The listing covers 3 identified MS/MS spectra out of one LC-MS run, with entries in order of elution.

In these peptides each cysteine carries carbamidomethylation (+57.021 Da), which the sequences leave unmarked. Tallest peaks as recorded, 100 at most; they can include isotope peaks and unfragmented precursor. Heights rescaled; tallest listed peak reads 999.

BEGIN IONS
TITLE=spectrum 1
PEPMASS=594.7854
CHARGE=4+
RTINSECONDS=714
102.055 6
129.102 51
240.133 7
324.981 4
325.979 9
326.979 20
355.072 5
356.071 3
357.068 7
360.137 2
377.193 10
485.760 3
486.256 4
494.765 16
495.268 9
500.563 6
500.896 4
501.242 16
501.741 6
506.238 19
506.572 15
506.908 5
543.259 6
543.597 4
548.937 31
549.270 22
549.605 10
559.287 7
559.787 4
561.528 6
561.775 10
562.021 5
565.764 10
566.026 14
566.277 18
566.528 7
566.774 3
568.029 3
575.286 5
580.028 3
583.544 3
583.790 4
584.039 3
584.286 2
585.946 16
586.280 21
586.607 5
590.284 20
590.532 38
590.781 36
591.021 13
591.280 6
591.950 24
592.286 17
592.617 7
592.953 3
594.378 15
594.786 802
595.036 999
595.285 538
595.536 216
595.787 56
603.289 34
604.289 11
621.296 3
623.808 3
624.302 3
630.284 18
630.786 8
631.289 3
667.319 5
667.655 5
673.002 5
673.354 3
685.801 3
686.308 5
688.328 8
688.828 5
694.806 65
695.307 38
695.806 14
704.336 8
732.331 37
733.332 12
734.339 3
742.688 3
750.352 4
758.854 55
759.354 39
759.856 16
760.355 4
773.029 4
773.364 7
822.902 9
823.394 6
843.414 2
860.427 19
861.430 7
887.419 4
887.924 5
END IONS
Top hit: RGYPEEKKEEEGSANRRPED
Confidence: high, 99%
Runners-up: none in contention
Elemental formula: C97H154N32O38
Protein: Chromogranin-A (CHGA, P10645)
Taxon: Homo sapiens
Interpreted peaks: 595.036 = precursor++++ iso1, 594.786 = precursor++++, 595.285 = precursor++++ iso2, 595.536 = precursor++++ iso3, 694.806 = y12++, 758.854 = y13++, 759.354 = y13++ iso1, 590.532 = precursor-NH3++++, 695.307 = y12++ iso1, 732.331 = b6, 590.781 = precursor-NH3++++ iso1, 603.289 = b5, 548.937 = y14+++, 591.950 = y15+++, 549.270 = y14+++ iso1, 590.284 = precursor-H2O++++, 506.238 = y13+++, 860.427 = b7, 630.284 = y11++, 592.286 = y15+++ iso1, 494.765 = b8++, 501.242 = y9++, 759.856 = y13++ iso2, 506.572 = y13+++ iso1, 695.806 = y12++ iso2, 733.332 = b6 iso1, 604.289 = b5 iso1, 565.764 = y10++, 377.193 = b3, 549.605 = y14+++ iso2, 495.268 = b8++ iso1, 822.902 = y14++, 630.786 = y11++ iso1, 704.336 = a6, 688.328 = b11++, 592.617 = y15+++ iso2, 559.287 = b9++, 861.430 = b7 iso1, 501.741 = y9++ iso1, 102.055 = imm E, 667.319 = y17+++, 688.828 = b11++ iso1, 506.908 = y13+++ iso2, 673.002 = b17+++, 887.924 = y15++ iso1, 667.655 = y17+++ iso1, 559.787 = b9++ iso1, 887.419 = y15++, 760.355 = y13++ iso3, 486.256 = b8-NH3++, 631.289 = y11++ iso2, 485.760 = b8-H2O++, 734.339 = b6 iso2, 685.801 = y12-H2O++, 623.808 = b10++, 592.953 = y15+++ iso3, 360.137 = y3

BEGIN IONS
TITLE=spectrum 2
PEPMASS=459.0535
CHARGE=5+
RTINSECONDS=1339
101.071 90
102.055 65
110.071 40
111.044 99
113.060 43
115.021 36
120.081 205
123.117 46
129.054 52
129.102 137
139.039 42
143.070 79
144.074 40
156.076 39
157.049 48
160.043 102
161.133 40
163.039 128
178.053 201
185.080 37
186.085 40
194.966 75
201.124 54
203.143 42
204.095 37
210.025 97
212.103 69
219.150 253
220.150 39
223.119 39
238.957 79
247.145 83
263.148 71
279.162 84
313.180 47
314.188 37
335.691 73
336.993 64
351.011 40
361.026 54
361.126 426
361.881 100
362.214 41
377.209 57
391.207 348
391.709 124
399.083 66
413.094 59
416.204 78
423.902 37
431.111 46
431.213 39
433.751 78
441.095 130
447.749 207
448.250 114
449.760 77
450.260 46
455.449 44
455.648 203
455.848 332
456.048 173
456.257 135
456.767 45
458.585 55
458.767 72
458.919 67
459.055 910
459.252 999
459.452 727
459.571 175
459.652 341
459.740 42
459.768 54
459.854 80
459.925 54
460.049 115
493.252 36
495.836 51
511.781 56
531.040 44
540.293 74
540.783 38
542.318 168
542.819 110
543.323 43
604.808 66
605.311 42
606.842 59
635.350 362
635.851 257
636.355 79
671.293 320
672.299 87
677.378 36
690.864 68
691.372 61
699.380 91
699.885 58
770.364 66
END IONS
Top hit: RRPDQQLQGEGKIIDRRPE
Confidence: high, 99%
Runners-up: none in contention
Elemental formula: C95H163N35O31
Protein: SERPINE1 mRNA-binding protein 1 (SERBP1, Q8NC51)
Taxon: Homo sapiens
Interpreted peaks: 459.252 = precursor^5 iso1, 459.055 = precursor^5, 459.452 = precursor^5 iso2, 635.350 = y11++, 391.207 = b6++, 459.652 = precursor^5 iso3, 455.848 = precursor-NH3^5 iso1, 635.851 = y11++ iso1, 447.749 = b7++, 455.648 = precursor-NH3^5, 456.048 = precursor-NH3^5 iso2, 542.318 = y9++, 391.709 = b6++ iso1, 448.250 = b7++ iso1, 542.819 = y9++ iso1, 361.881 = y9+++, 699.380 = y12++, 101.071 = imm Q, 279.162 = y4++, 636.355 = y11++ iso2, 449.760 = y7++, 540.293 = b9++, 263.148 = b4++, 690.864 = y12-NH3++, 604.808 = b10++, 102.055 = imm E, 691.372 = y12-NH3++ iso1, 606.842 = y10++, 699.885 = y12++ iso1, 511.781 = b8++, 450.260 = y7++ iso1, 455.449 = precursor-H2O^5, 543.323 = y9++ iso2, 605.311 = b10++ iso1, 362.214 = y9+++ iso1, 423.902 = y11+++

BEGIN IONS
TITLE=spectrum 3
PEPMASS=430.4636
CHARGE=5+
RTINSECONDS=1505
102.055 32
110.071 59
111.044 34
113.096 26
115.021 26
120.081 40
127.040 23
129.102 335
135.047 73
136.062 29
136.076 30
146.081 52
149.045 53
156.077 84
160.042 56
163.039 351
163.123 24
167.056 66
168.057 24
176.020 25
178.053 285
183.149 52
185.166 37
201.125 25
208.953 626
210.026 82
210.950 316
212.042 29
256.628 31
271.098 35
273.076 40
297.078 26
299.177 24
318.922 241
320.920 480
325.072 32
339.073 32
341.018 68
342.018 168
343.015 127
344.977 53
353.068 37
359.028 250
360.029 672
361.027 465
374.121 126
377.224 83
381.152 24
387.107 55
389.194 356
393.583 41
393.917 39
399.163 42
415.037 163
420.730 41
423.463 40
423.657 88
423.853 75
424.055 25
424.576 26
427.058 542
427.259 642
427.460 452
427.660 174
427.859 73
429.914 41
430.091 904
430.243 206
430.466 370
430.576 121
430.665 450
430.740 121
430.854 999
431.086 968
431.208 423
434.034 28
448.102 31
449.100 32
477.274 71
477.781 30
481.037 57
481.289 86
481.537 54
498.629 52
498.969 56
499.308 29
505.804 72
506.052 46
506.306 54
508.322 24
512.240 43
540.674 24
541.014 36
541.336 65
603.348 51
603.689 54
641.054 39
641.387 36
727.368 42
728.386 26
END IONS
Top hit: KVLGEKGKNIKIISKIENH
Confidence: fairly high, 90%
Runners-up: none in contention
Elemental formula: C96H170N28O27
Protein: Pyruvate kinase PKM (PKM, P14618)
Taxon: Homo sapiens
Interpreted peaks: 427.259 = precursor-NH3^5 iso1, 427.058 = precursor-NH3^5, 427.460 = precursor-NH3^5 iso2, 427.660 = precursor-NH3^5 iso3, 156.077 = y1, 477.274 = y8++, 541.336 = y14+++, 110.071 = imm H, 498.969 = y13+++ iso1, 498.629 = y13+++, 603.348 = y16+++, 512.240 = y4, 399.163 = y3, 727.368 = y6, 420.730 = y7++, 641.054 = y17+++, 641.387 = y17+++ iso1, 102.055 = imm E, 256.628 = y4++, 381.152 = y3-H2O

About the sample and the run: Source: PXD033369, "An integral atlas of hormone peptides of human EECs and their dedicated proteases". Source species: Homo sapiens. Human ileum-derived organoids with doxycycline-inducible NEUROG3 were differentiated into enteroendocrine cells to study prohormone processing. CRISPR-Cas9 knockouts of hormone-processing proteases (PCSK1, PCSK2, PCSK1/PCSK2, CPE, CPB1 and others) were compared with parental and wild-type sibling clones by peptidomics of intracellular lysates and stimulated secretomes, in technical triplicates. Sample details: genotype: CPE knockout. No enzymatic digestion preceded the measurement of these peptides. The peptides were measured on Orbitrap Exploris 480.